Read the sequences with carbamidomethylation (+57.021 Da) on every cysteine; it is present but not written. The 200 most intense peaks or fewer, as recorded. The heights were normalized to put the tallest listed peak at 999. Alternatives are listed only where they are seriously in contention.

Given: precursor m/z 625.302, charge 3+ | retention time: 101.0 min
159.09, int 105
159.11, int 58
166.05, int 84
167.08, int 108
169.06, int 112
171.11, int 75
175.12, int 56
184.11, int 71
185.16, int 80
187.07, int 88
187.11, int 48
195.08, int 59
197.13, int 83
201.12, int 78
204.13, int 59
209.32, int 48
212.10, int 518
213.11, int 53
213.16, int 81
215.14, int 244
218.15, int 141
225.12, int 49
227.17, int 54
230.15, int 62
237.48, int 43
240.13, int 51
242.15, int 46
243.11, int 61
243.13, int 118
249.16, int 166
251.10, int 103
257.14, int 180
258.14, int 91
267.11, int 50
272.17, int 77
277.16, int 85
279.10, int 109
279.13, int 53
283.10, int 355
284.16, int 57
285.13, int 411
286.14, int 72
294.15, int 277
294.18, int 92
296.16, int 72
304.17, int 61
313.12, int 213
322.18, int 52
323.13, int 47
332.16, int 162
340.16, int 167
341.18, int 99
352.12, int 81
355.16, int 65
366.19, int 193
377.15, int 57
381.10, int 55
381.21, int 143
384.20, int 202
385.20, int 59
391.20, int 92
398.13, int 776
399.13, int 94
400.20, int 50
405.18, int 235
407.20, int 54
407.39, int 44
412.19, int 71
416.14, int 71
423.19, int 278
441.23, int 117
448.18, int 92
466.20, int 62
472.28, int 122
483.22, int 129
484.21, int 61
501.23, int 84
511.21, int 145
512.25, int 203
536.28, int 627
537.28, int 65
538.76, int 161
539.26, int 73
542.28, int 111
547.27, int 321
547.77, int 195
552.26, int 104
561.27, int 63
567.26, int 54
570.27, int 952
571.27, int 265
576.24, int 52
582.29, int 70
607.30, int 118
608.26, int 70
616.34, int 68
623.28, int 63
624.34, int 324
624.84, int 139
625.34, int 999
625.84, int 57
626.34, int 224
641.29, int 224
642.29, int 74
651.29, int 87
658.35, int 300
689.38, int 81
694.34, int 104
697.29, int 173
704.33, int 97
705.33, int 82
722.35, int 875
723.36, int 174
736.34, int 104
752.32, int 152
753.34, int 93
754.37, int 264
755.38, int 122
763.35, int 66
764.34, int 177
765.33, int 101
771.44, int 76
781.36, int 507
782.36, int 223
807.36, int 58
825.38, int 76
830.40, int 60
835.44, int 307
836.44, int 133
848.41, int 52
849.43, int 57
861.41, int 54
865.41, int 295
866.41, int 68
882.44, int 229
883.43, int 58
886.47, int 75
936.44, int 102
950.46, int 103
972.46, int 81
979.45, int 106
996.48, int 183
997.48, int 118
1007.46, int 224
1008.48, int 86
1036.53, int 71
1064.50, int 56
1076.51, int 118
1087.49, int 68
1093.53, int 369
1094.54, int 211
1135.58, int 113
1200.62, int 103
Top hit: HFVGEPNPNQLEMYAK - almost certain
Theoretical neutral mass: 1872.8829 Da | Backbone bonds with an ion: 12 of 15 | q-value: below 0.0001 | Protein's organism: Aquifex aeolicus | Observed mass: 1872.884 Da | Stretches of unproven order: H1-F2, P6-N7, A15-K16
Matched peaks:
201.12,y2-NH3
218.15,y2
257.14,a2
285.13,b2
286.14,internal-VGE
304.17,internal-FVG
340.16,internal-PNQ
366.19,b3-H2O
381.21,y3
384.20,b3
385.20,b3+i
441.23,b4
512.25,y4
538.76,y9-NH3^2
539.26,y9-NH3^2+i
547.27,y9^2
547.77,y9^2+i
552.26,b5-H2O
570.27,b5
571.27,b5+i
582.29,internal-PNQLE
623.28,y5-H2O
641.29,y5
642.29,y5+i
754.37,y6
755.38,y6+i
763.35,b7-H2O
764.34,b7-NH3
781.36,b7
782.36,b7+i
865.41,y7-NH3
866.41,y7-NH3+i
882.44,y7
979.45,y8-NH3
996.48,y8
997.48,y8+i
1076.51,y9-NH3
1093.53,y9
1094.54,y9+i
Another precursor seems to contribute: EGNDLWLEM(+15.99)K, charge 2, m/z 625.79; its peaks: b2 187.07, y2 294.15, b4 416.14, y3 423.19, y4 536.28, y5 722.35, y6 835.44, y7 950.46, y8 1064.50

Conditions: Sample species: Aquifex aeolicus. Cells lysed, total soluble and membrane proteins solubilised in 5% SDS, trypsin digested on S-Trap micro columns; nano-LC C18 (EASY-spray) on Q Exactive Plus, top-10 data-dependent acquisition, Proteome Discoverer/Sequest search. The sample: strain: VF5; material: cells; medium: SME mineral medium with thiosulfate under H2/CO2; time: late exponential phase; extract: total protein extract (5% SDS), S-Trap digestion. Protease for the digest: trypsin. Fragment ions were generated by HCD.